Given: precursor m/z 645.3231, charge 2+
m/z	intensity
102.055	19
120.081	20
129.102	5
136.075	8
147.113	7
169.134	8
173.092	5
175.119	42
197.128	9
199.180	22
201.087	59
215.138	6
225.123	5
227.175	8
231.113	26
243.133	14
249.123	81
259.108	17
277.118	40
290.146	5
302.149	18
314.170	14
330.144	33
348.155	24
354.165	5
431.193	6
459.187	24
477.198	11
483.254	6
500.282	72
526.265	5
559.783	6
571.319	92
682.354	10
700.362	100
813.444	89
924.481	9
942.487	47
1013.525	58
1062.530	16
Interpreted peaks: 175.119 y1, 290.146 y2, 500.282 y4, 571.319 y5, 700.362 y6, 813.444 y7, 942.487 y8, 1013.525 y9, 277.118 b2, 348.155 b3, 477.198 b4, 483.254 y4-NH3, 682.354 y6-H2O, 924.481 y8-H2O, 259.108 b2-H2O, 330.144 b3-H2O, 459.187 b4-H2O, 102.055 a1, 249.123 a2, 173.092 internal AE-CO, 201.087 internal AE, 215.138 internal EL-CO, 225.123 internal EL-H2O, 243.133 internal EL, 314.170 internal AEL, 120.081 imm F
Candidate: EFAELQ[Deamidated]APIDR 0.99
PTMs: deamidation on Q6
Elemental formula: C57H88N14O20
Intensity explained: 86%
Backbone bonds with an ion: 8 of 10
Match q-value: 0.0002
Precursor neutral mass: 1288.632 Da

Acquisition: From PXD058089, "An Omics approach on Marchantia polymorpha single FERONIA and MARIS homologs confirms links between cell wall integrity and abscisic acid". The sample was obtained from Marchantia polymorpha. Sample details: run type: fraction series; material: thallus with rhizoids; pooled conditions: Tak-1, Tak-2, Mpfer-1, Mpmri-1; extract: strong cation exchange fractionation; fraction: SCX fraction 5. Cleaved with trypsin. Instrument: Q Exactive Plus (fragmentation by HCD).